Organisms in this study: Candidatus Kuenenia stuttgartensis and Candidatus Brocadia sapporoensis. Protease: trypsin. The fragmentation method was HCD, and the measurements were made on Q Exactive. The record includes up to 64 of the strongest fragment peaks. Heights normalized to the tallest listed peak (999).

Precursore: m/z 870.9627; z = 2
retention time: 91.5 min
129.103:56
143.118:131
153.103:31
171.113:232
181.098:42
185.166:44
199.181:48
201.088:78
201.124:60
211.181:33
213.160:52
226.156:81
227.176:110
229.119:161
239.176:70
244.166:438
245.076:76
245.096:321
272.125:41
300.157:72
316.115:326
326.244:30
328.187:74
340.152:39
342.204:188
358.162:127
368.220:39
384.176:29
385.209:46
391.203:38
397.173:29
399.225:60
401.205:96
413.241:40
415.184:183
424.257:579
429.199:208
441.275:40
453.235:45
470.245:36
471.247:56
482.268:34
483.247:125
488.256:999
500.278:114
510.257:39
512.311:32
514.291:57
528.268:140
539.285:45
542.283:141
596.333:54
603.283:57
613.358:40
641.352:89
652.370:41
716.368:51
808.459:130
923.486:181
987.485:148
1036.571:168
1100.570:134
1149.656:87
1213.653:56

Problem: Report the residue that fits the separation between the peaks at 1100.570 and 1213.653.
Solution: Gap: 113.083 | Match: leucine or isoleucine (L/I) | Residue mass: 113.084

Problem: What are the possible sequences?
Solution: VAEDLLIDGVLDPM[Oxidation]PK
Certainty: almost certain, 99%

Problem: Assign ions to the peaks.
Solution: 244.166: y2; 391.203: y3; 488.256: y4; 603.283: y5; 716.368: y6; 987.485: y9; 1100.570: y10; 1213.653: y11; 171.113: b2; 300.157: b3; 415.184: b4; 528.268: b5; 641.352: b6; 129.103: y1-H2O; 226.156: y2-H2O; 424.257: y4-CH4SO; 470.245: y4-H2O; 539.285: y5-CH4SO; 652.370: y6-CH4SO; 808.459: y8-CH4SO; 923.486: y9-CH4SO; 1036.571: y10-CH4SO; 1149.656: y11-CH4SO; 153.103: b2-H2O; 397.173: b4-H2O; 510.257: b5-H2O; 143.118: a2; 613.358: a6; 185.166: int. VL-CO; 199.181: int. LL-CO; 201.088: int. AE; 201.124: int. DL-CO; 213.160: int. VL; 227.176: int. LL; 229.119: int. DL; 245.076: int. ED; 245.096: int. PM[Oxidation]; 272.125: int. DGV; 316.115: int. AED; 328.187: int. VLD; 340.152: int. EDL-H2O; 342.204: int. DLL; 358.162: int. EDL; 385.209: int. IDGV; 399.225: int. LIDG; 429.199: int. AEDL; 471.247: int. EDLL

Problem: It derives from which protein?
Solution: Hydrazine dehydrogenase (kustc0694, Q1PW30, Kuenenia stuttgartiensis), residues 375 to 390; it is shared, with other genes numbering 2.

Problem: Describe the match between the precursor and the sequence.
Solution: The theoretical value, m/z 870.9580, yields a relative error of +5.3 ppm.

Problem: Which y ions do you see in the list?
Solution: y2, y3, y4, y5, y6, y9, y10 and y11.